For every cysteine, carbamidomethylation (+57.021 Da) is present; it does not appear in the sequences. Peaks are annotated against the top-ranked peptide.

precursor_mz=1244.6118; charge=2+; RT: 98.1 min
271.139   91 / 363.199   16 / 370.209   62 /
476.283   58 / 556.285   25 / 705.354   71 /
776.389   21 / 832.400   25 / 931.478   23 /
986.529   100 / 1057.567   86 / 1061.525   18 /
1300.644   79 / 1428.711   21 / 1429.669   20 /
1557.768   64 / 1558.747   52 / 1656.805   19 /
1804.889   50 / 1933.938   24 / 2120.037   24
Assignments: [(271.139, "b3"), (363.199, "y3"), (370.209, "b4"), (476.283, "y4"), (556.285, "b5"), (705.354, "y7"), (776.389, "y8"), (832.400, "b7"), (931.478, "b8"), (986.529, "y10"), (1057.567, "y11"), (1300.644, "y14"), (1428.711, "y15"), (1557.768, "y16"), (1656.805, "y17")]
Possible sequences:
1. AAQVWEFVEQGADAPLAGGDLSTR | confident, 99%
Modified residues: none; Matched intensity: 80%; Backbone bonds with an ion: 13 of 23; Residues whose order the peaks leave open: A1-Q3, E6-F7, G11-D13, P15-L16, G18-D20, S22-R24

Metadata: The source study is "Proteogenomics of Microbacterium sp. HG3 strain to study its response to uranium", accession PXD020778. The sample was sourced from Microbacterium sp. Protein cleavage by trypsin. For these measurements the instrument was Q Exactive HF.